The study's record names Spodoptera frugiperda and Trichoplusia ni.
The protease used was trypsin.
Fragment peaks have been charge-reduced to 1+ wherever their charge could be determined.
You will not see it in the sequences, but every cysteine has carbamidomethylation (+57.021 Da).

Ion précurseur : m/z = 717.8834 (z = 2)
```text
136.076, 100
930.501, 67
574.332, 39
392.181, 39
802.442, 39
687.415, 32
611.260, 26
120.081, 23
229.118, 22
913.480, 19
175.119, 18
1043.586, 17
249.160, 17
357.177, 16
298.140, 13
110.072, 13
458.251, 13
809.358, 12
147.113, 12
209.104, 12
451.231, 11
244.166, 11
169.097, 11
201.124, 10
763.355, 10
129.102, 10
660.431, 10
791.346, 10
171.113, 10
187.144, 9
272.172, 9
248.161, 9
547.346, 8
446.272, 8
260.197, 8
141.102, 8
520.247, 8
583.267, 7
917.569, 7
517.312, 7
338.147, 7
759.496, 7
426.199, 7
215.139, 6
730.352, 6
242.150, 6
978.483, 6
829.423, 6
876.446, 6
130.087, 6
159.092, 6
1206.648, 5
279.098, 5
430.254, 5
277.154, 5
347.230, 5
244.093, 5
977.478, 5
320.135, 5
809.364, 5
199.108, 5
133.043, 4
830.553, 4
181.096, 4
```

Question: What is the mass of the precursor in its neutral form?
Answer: From (m/z − 1.00728) × 2 we get 1433.752 Da.

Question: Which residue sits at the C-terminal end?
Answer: Arginine, i.e. R.

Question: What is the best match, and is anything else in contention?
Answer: LDYIQDLGASAIR [99%]

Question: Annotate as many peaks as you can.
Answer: 136.076 is immonium Y; 930.501 is y9; 574.332 is y6; 392.181 is b3; 802.442 is y8; 687.415 is y7; 229.118 is b2; 913.480 is y9-NH3; 175.119 is y1; 1043.586 is y10; 249.160 is internal YI-CO; 357.177 is internal IQD; 201.124 is a2; 171.113 is internal LG; 446.272 is y4; 517.312 is y5; 242.150 is internal IQ; 1206.648 is y11; 279.098 is internal DY; 277.154 is internal YI; 244.093 is internal QD

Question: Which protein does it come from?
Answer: SFRICE_004798 (SFRICE_004798, A0A2H1V3W4, Spodoptera frugiperda), residues 214 to 226 (shared; other genes: 2).

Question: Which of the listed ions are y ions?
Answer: y1, y4, y5, y6, y7, y8, y9, y10 and y11.

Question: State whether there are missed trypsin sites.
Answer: Missed sites: 0.

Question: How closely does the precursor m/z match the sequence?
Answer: Against the calculated m/z of 717.8830, the error is +0.6 ppm.